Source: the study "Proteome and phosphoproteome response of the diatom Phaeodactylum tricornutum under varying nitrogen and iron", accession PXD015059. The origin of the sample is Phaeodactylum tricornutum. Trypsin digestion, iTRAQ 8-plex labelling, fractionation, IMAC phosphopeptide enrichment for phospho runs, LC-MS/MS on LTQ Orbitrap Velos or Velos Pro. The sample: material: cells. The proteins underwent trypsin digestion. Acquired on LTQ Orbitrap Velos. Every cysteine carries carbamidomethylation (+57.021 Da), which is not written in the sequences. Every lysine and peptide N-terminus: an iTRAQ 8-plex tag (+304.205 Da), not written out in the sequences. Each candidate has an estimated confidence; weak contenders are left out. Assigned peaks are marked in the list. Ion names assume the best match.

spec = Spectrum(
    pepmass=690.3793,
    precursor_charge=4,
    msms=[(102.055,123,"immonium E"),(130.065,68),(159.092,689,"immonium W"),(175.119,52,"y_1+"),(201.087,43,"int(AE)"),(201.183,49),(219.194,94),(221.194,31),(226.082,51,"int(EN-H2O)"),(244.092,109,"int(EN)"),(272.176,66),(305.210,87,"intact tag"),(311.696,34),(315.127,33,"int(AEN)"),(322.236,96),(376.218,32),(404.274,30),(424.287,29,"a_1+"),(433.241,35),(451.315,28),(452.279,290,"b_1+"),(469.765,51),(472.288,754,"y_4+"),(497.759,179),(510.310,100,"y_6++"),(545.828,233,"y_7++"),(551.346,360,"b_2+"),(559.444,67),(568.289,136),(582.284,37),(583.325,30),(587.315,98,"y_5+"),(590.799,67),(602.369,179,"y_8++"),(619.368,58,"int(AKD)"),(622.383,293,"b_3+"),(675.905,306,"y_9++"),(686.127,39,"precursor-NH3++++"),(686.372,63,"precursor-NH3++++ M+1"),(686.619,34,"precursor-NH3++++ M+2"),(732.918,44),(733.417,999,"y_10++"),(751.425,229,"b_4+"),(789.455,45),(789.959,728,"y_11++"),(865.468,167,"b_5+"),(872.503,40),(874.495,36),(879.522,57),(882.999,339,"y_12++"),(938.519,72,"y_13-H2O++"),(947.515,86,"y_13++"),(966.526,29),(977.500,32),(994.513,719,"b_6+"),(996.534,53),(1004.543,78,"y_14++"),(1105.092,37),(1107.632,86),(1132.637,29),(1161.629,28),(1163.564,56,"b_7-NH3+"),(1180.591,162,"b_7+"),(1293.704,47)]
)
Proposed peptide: FVAENEWIDFLAKDPSIR
Posterior probability: 0.99
Calculated mass: 2757.4951 Da | Error: -2.5 ppm | Cleavages seen: 15 of 17 | Measured neutral mass: 2757.488 Da | Order taken from the database: P15-I17